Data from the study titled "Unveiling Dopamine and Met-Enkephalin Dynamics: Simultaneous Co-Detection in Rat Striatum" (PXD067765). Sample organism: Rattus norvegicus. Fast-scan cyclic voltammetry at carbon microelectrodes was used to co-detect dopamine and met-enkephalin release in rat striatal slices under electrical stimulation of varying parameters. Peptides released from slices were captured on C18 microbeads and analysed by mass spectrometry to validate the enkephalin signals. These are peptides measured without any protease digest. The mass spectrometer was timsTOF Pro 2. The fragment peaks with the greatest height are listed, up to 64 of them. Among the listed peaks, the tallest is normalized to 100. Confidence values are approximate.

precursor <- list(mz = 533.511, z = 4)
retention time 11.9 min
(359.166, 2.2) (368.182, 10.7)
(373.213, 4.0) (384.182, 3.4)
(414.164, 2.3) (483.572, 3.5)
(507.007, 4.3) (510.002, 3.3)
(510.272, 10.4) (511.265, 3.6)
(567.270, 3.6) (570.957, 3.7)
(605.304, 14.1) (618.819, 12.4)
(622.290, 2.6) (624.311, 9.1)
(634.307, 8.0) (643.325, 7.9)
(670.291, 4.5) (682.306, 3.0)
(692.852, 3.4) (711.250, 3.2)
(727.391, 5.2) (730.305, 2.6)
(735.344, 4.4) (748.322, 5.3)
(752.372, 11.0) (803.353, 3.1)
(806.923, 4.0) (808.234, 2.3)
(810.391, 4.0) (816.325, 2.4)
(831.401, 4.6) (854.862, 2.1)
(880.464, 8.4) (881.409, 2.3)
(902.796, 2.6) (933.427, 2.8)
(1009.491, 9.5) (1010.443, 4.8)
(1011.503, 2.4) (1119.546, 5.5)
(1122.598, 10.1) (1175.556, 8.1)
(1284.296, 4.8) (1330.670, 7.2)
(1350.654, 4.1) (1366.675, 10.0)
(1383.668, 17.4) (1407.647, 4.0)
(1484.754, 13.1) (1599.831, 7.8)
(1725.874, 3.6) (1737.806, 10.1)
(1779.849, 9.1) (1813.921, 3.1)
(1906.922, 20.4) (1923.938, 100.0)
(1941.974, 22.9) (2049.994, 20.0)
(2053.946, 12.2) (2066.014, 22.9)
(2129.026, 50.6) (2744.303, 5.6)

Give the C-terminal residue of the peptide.
Arginine, written R.

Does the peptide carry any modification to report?
Yes, the peptide bears acetylation on the N-terminus and oxidation on M1.

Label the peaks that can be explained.
y3 +TPR 373.213; y4 +H 510.272; y5 +N 624.311; y6 +Q 752.372; y7 +K 880.464; y8 +E 1009.491; y9 +L 1122.598; y10^2 +N 618.819; y11 +F 1383.668; y12 +T 1484.754; y13^2 +K 806.923; y15 +SN 1813.921; y15^3 605.304; y16 +Q 1941.974; b6 748.322; y6-NH3 735.344; y6-NH3^2 368.182; y11-NH3 1366.675; y16-H2O 1923.938; b6-H2O 730.305; b7-CH4SO 831.401

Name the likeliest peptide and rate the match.
[Acetyl]-M[Oxidation]QSNKTFNLEKQNHTPR
Reliability: confident

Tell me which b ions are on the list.
b6.

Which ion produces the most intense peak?
The identity of the m/z 1923.938 peak is y16-H2O: the last 16 residues (QSNKTFNLEKQNHTPR), charge 1+ after loss of water.

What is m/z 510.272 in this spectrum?
Peak at m/z 510.272, assigned y4: the last 4 residues (HTPR), charge 1+.